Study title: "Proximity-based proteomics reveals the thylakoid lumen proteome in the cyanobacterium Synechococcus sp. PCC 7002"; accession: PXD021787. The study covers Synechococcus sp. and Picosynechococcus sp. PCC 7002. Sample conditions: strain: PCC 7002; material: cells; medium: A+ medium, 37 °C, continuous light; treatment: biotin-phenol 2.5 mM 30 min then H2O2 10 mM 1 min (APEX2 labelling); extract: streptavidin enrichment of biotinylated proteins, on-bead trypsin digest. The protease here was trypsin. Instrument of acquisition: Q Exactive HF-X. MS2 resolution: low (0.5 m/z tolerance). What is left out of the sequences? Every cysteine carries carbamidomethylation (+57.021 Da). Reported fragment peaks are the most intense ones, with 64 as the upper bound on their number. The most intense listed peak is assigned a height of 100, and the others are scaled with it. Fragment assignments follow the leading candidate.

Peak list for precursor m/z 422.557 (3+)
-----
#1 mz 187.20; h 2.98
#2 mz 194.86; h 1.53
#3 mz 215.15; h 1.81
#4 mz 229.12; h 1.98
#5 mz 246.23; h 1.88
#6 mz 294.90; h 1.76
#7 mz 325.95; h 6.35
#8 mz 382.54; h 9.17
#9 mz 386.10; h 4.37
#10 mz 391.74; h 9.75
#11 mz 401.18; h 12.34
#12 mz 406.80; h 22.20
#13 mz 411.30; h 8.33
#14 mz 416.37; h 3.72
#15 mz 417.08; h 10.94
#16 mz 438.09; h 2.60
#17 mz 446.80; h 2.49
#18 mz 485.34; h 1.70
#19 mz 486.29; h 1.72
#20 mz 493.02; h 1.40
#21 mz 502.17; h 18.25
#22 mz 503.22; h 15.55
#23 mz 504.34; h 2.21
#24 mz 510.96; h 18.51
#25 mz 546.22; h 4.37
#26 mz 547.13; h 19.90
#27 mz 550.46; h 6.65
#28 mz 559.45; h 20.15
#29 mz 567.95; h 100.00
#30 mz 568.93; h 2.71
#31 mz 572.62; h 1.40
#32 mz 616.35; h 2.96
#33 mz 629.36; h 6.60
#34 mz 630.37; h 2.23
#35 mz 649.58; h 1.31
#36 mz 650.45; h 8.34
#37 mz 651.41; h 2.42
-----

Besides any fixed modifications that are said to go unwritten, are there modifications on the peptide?
Modifications to report: none.

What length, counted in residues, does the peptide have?
A total of 10 residues.

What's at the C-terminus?
K, lysine.

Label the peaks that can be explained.
ion	m/z
y9++	567.95
y8++	510.96
y6++ or b6++	382.54
y5+	650.45
y5++	325.95
b5+	616.35
y7++	446.80
y5+ M+1	651.41

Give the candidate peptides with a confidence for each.
MNQEIFDKIK, secure, 99%